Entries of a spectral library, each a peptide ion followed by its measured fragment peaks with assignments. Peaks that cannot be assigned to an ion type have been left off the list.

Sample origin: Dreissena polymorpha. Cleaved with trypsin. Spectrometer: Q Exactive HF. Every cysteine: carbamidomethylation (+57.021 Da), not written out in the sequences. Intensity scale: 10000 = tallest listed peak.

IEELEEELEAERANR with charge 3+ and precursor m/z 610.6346
175.12	5522 "y1+"
215.14	10000 "a2+"
225.12	690 "b2-H2O+"
231.10	898 "EE-CO internal"
241.08	2003 "EE-H2O internal"
243.13	7202 "b2+"
259.09	2791 "EE internal"
354.17	708 "b3-H2O+"
358.69	1854 "y6++"
372.18	2937 "b3+"
479.76	1864 "y8++"
499.27	715 "y4-NH3+"
544.28	1908 "y9++"
608.80	3801 "y10++"
664.31	1660 "y11-H2O++"
673.32	4407 "y11++"
699.35	2294 "y6-NH3+"
729.86	4729 "y12++"
785.38	2585 "y13-H2O++"
785.87	939 "y13-NH3++"
794.38	6660 "y13++"
828.40	1588 "b14++"
849.89	722 "y14-H2O++"
850.40	842 "y14-NH3++"
858.91	5132 "y14++"
941.48	916 "y8-NH3+"
1199.56	552 "y10-NH3+"
Est. probability: 0.99

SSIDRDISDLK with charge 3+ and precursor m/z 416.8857
101.11	340 "immonium K"
112.09	281 "immonium R-NH3"
129.10	9705 "y1-H2O+"
130.09	5782 "y1-NH3+"
147.08	6830 "a2+"
147.11	9358 "y1+"
175.07	2478 "b2+"
242.19	1601 "y2-H2O+"
260.20	10000 "y2+"
387.16	754 "DRD internal"
423.74	391 "y7++"
462.26	909 "y4+"
472.25	343 "y8-H2O++"
481.25	1599 "y8++"
500.25	1012 "IDRD internal"
537.79	1632 "y9++"
581.31	794 "y10++"
674.32	643 "b6+"
Est. probability: 0.99

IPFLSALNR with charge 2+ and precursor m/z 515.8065
86.10	10000 "immonium L/I"
120.08	5103 "immonium F"
175.12	2380 "y1+"
183.15	2019 "a2+"
211.14	2061 "b2+"
217.13	8257 "PF-CO internal"
245.13	4800 "PF internal"
272.14	1186 "y2-NH3+"
358.21	1644 "b3+"
402.25	547 "y3+"
459.26	2759 "y8++"
473.28	1501 "y4+"
560.32	7686 "y5+"
673.40	9673 "y6+"
820.47	8960 "y7+"
917.52	2576 "y8+"
Est. probability: 0.99

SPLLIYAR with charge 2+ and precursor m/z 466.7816
70.07	4104 "immonium P"
86.10	10000 "immonium L/I"
136.08	1108 "immonium Y"
157.10	3042 "a2+"
175.12	2268 "y1+"
183.15	1941 "PL-CO internal"
185.09	1692 "b2+"
199.18	389 "LL-CO internal"
211.14	587 "PL internal"
227.18	319 "LL internal"
246.16	453 "y2+"
298.18	1537 "b3+"
392.19	450 "y3-NH3+"
409.22	1835 "y3+"
522.30	4219 "y4+"
635.39	4524 "y5+"
748.47	2563 "y6+"
Est. probability: 0.99